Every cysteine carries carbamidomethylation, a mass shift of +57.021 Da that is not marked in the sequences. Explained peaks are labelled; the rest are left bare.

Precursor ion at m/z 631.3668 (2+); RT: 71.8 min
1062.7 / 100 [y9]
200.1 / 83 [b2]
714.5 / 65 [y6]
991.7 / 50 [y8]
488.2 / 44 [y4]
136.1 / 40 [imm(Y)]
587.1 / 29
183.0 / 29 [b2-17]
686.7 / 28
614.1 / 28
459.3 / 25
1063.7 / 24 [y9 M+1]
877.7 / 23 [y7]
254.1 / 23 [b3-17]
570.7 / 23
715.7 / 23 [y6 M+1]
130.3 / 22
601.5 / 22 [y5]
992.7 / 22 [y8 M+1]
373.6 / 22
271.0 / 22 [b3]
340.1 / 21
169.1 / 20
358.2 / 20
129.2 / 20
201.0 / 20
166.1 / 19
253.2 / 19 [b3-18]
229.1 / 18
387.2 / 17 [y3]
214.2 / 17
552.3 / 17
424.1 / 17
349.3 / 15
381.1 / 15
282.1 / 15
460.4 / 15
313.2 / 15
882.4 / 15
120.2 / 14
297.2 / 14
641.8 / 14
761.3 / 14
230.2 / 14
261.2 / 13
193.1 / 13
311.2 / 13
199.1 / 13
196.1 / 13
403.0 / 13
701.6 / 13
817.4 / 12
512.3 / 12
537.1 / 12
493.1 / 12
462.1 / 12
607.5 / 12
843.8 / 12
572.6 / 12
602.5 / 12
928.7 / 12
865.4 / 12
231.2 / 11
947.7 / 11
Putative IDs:
1. AQANYLLTVLR (prob. 0.99)
Modified residues: none; Error: +0.0 ppm; Cleavages seen: 7 of 10; Residues whose order the peaks leave open: A1-Q2, V9-R11

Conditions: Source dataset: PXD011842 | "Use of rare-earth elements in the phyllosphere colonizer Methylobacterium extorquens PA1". This one is from Methylorubrum extorquens PA1. Recorded for this sample: strain: PA1; material: bacterial cells. Enzyme used for proteolysis: trypsin. Spectra were acquired by HCD fragmentation; the instrument was Orbitrap Fusion. Expect fragment mass errors of up to 0.5 m/z.